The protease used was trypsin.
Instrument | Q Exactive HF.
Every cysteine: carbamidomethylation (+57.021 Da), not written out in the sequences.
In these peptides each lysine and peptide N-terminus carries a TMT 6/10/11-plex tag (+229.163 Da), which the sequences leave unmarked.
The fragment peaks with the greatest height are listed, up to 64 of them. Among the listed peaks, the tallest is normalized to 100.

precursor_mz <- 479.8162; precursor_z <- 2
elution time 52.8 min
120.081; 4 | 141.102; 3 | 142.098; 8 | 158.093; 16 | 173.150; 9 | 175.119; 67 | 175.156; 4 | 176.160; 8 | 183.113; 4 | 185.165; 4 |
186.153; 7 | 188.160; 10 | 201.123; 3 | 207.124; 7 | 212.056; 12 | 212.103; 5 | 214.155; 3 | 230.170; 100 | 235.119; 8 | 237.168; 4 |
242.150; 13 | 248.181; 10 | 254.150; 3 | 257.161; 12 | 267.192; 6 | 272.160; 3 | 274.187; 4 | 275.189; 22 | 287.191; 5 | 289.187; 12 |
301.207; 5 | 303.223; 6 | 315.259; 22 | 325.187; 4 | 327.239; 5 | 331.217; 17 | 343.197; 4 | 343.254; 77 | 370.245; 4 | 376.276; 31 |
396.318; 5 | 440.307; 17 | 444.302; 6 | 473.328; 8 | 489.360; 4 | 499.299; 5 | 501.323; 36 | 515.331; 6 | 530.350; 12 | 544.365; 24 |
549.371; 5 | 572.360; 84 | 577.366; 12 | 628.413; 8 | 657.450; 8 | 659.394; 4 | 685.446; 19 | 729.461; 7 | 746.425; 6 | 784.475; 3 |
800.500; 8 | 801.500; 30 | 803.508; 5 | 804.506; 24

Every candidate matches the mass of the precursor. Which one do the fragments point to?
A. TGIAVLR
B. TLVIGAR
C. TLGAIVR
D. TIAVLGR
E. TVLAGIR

Choice C, TLGAIVR. Matched b and y ion counts: 5 for A, 5 for B, 9 for C, 5 for D and 3 for E.

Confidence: 0.99
Assignments: y1-NH3 (158.09), y1 (175.12), intact tag (230.17), internal LGA (242.15), y2-NH3 (257.16), y2 (274.19), a1 (303.22), b1 (331.22), y3-NH3 (370.25), b2 (444.30), a3 (473.33), b3 (501.32), y5 (515.33), a4 (544.37), b4 (572.36), y6 (628.41), a5 (657.45), b5 (685.45)